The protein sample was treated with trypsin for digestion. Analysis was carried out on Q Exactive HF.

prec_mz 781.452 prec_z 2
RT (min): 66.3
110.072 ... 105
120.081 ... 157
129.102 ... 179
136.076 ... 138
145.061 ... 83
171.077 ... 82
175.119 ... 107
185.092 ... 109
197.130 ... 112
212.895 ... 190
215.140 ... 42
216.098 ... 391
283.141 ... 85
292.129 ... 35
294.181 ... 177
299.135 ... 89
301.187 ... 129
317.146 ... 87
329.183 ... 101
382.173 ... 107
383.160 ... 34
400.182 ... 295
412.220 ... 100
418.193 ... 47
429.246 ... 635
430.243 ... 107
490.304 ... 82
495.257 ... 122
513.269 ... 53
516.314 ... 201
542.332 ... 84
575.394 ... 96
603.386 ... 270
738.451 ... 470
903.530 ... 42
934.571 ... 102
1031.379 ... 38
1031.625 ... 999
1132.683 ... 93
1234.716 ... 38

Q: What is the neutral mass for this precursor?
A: Computed: 1560.889 Da. Method: (m/z − 1.00728) × 2.

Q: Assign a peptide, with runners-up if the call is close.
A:
  SGAITTPPVPVLPGQK	confident

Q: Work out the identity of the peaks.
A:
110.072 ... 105 unassigned
120.081 ... 157 unassigned
129.102 ... 179 y1-H2O
136.076 ... 138 unassigned
145.061 ... 83 b2
171.077 ... 82 unassigned
175.119 ... 107 unassigned
185.092 ... 109 unassigned
197.130 ... 112 int PV
212.895 ... 190 unassigned
215.140 ... 42 int IT
216.098 ... 391 b3
283.141 ... 85 int PGQ
292.129 ... 35 unassigned
294.181 ... 177 int PPV
299.135 ... 89 unassigned
301.187 ... 129 a4
317.146 ... 87 unassigned
329.183 ... 101 b4
382.173 ... 107 unassigned
383.160 ... 34 unassigned
400.182 ... 295 unassigned
412.220 ... 100 b5-H2O
418.193 ... 47 unassigned
429.246 ... 635 y4
430.243 ... 107 unassigned
490.304 ... 82 int PPVPV
495.257 ... 122 unassigned
513.269 ... 53 b6-H2O
516.314 ... 201 y10++
542.332 ... 84 y5
575.394 ... 96 unassigned
603.386 ... 270 int PPVPVL
738.451 ... 470 y7
903.530 ... 42 unassigned
934.571 ... 102 y9
1031.379 ... 38 unassigned
1031.625 ... 999 y10
1132.683 ... 93 unassigned
1234.716 ... 38 unassigned

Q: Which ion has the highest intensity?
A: The signal at m/z 1031.625 corresponds to y10, namely the last 10 residues (PPVPVLPGQK), charge 1+.